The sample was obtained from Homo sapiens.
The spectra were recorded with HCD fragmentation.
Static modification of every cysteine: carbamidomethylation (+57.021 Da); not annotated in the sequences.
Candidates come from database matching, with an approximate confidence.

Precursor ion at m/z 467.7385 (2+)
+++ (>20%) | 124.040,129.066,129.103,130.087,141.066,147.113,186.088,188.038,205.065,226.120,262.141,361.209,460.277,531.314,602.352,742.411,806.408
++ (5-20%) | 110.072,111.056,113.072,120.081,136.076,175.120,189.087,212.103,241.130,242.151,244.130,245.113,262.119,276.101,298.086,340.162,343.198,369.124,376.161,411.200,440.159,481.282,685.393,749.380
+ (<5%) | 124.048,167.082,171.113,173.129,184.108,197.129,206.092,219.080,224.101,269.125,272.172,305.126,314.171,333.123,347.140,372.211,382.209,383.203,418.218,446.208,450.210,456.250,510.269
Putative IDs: {"GAGM(+15.99)AAVVDK": "99%"}
Monoisotopic mass: 933.4590 Da | Error: +3.7 ppm | Organism: Homo sapiens
Assigned peaks: 111.056 b2-H2O; 129.066 b2; 129.103 y1-H2O; 130.087 y1-NH3; 147.113 y1; 171.113 internal-AV; 186.088 b3; 205.065 internal-GM(+15.99); 219.080 internal-M(+15.99)A; 242.151 internal-AAV; 244.130 y2-H2O; 245.113 y2-NH3; 262.141 y2; 269.125 b4-CH4SO; 276.101 internal-AGM(+15.99); 305.126 a4; 314.171 internal-VVD; 333.123 b4; 340.162 b5-CH4SO; 343.198 y3-H2O; 347.140 internal-AGM(+15.99)A; 361.209 y3; 411.200 b6-CH4SO; 460.277 y4; 510.269 b7-CH4SO; 531.314 y5; 602.352 y6; 685.393 y7-CH4SO; 742.411 y8-CH4SO; 806.408 y8